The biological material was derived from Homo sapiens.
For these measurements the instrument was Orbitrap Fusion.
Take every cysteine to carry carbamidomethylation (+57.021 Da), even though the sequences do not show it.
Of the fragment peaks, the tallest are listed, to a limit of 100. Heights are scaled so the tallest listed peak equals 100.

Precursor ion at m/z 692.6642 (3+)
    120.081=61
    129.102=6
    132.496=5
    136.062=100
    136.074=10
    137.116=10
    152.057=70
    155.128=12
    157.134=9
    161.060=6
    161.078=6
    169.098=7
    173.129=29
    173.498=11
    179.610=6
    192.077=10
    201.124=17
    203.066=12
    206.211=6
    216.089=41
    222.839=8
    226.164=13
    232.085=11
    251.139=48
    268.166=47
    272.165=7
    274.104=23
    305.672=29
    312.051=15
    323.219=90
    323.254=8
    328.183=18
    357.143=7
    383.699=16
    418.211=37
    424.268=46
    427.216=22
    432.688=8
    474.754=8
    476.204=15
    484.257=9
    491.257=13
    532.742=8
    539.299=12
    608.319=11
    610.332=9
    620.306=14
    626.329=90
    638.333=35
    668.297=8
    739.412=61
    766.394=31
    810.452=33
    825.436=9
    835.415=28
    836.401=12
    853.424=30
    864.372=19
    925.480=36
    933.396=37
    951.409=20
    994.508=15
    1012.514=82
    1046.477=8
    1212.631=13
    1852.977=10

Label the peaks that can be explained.
ion	m/z
y1 +K[+8.0142]	155.128
y2 +A	226.164
y3 +P	323.219
y4 +T	424.268
y5 +D	539.299
y6 +S	626.329
y7 +L	739.412
y8 +A	810.452
y9 +D	925.480
y10 +S	1012.514
y12 +SL	1212.631
b2 +TR[+10.0083]	268.166
b7	864.372
b7^2	432.688
b8 +S	951.409
b8^2	476.204
b9^2 +L	532.742
y1-H2O	137.116
y6-H2O	608.319
y10-H2O	994.508
b2-NH3	251.139
b5-H3PO4	491.257
b6-H3PO4	638.333
b7-H3PO4	766.394
b7-H3PO4^2	383.699
b8-H3PO4	853.424
b8-H2O	933.396
b8-H3PO4^2	427.216
b9-H2O	1046.477
b12-H3PO4^2	620.306
internal-PA	169.098
internal-SL-CO	173.129
internal-SL	201.124
internal-SD	203.066
internal-ALS	272.165
internal-SDA	274.104
F immonium	120.081

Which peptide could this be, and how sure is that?
1. TR[+10.0083]PGS[+79.9663]FQSLSDALSDTPAK[+8.0142] 99%

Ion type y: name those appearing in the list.
y1, y2, y3, y4, y5, y6, y7, y8, y9, y10 and y12.

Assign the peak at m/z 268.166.
That peak, m/z 268.166, is b2: the first 2 residues (TR), charge 1+.

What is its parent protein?
Spermatogenesis-defective protein 39 homolog (VIPAS39, Q9H9C1), residues 117 to 135.

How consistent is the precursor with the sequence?
The error is +0.8 ppm, given a calculated m/z of 692.6637.